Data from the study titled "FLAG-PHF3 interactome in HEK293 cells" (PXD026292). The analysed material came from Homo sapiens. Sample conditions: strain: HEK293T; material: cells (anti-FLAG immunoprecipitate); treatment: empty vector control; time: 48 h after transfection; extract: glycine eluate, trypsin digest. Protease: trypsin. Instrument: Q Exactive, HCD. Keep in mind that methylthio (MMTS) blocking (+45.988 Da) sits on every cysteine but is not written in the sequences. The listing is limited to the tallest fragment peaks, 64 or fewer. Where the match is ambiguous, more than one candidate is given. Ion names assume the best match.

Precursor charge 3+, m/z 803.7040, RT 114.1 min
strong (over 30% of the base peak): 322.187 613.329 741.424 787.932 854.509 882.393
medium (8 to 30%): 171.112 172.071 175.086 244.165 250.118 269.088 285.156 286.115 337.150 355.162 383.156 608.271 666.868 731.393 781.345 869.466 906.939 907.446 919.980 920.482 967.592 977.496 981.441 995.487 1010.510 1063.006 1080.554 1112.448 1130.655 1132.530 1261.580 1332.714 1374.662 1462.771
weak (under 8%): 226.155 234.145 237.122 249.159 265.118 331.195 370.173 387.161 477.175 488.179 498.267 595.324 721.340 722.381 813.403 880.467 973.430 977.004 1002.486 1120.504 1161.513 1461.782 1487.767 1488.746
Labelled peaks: 322.187 = y2 +FR | 781.345 = y6 | 882.393 = y7 +T | 995.487 = y8 +I | 1132.530 = y9 +H | 1261.580 = y10 +E | 1374.662 = y11 +L | 906.939 = y15 2+ | 981.441 = y16 2+ +C | 171.112 = b2 +VA | 285.156 = b3 +N | 907.446 = y15 2+ isotope
Peptide: VANYCSTHLLEHITTNEDFR
Conf.: 99%
Other candidates: none found
Modified residues: only the fixed ones; Mass error: +0.5 ppm; Share of listed intensity explained: 25%; Bond coverage: 11 of 19; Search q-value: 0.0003; Protein's organism: Homo sapiens; Neutral mass: 2408.090 Da; Order not shown by the fragments: V1-A2, S6-L9, T15-D18, F19-R20